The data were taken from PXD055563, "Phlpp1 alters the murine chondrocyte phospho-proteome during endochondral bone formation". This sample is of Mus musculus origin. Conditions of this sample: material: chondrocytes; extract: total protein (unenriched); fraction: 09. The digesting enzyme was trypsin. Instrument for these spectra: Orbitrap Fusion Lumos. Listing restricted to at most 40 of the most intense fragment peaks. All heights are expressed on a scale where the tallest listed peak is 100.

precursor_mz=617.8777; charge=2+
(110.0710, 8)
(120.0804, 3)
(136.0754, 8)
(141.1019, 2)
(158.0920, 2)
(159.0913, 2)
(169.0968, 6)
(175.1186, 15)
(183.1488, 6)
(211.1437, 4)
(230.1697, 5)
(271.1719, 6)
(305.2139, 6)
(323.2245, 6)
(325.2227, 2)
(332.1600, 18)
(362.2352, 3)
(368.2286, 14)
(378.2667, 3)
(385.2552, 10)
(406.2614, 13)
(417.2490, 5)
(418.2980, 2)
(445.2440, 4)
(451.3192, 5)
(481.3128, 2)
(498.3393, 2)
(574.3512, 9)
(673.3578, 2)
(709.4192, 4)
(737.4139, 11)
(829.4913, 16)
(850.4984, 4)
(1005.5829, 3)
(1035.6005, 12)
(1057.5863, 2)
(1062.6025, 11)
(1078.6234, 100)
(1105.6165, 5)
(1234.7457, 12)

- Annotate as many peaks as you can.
  175.12: y1 | 385.26: y3 | 498.34: y4 | 829.49: y7 | 406.26: b1 | 574.35: b3 | 737.41: b4 | 850.50: b5 | 158.09: y1-NH3 | 368.23: y3-NH3 | 481.31: y4-NH3 | 378.27: a1 | 709.42: a4 | 1234.75: prec | 332.16: int PAY | 445.24: int PAYI | 136.08: immonium Y | 305.21: tag ion

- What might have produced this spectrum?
  [+304.2071]-TPAYIPIR (very high, 99%)

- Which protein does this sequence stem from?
  Procollagen galactosyltransferase 1 (Colgalt1, Q8K297), residues 209 to 216.

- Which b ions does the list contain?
  b1, b3, b4 and b5.

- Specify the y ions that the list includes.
  y1, y3, y4 and y7.

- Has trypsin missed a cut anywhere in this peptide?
  No site was missed.